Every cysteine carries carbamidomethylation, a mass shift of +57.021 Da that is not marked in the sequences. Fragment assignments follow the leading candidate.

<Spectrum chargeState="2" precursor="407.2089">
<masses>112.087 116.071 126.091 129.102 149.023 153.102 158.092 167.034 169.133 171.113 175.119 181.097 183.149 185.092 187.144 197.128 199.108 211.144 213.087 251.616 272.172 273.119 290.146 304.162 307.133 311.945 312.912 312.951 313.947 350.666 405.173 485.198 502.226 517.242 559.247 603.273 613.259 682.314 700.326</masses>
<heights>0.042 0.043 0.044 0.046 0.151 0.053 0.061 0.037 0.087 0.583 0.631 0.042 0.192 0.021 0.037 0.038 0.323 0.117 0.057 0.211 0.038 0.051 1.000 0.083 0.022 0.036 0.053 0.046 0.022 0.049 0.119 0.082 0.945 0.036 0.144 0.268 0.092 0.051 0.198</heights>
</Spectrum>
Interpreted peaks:
- y1+, 175.12
- y2+, 290.15
- y3+, 405.17
- y4+, 502.23
- y4++, 251.62
- y5+, 603.27
- y6+, 700.33
- y6++, 350.67
- b2+, 211.14
- y1-NH3+, 158.09
- y2-NH3+, 273.12
- y4-NH3+, 485.20
- y6-H2O+, 682.31
- a2+, 183.15
- int(PT-CO), 171.11
- int(PT-H2O), 181.10
- int(PD-CO), 185.09
- int(PT), 199.11
- int(PD), 213.09
- immonium R-NH3, 112.09
Top candidate: LPTPDDR
Posterior probability: 99%
Modified residues: none | Theoretical neutral mass: 812.4028 Da | Precursor error: +0.5 ppm | Share of listed intensity explained: 82% | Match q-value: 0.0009 | Taxon: Rattus norvegicus

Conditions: Sample from Rattus norvegicus. Sample details: method: nanoLC-MS/MS, data-dependent acquisition, label-free. Digested with trypsin.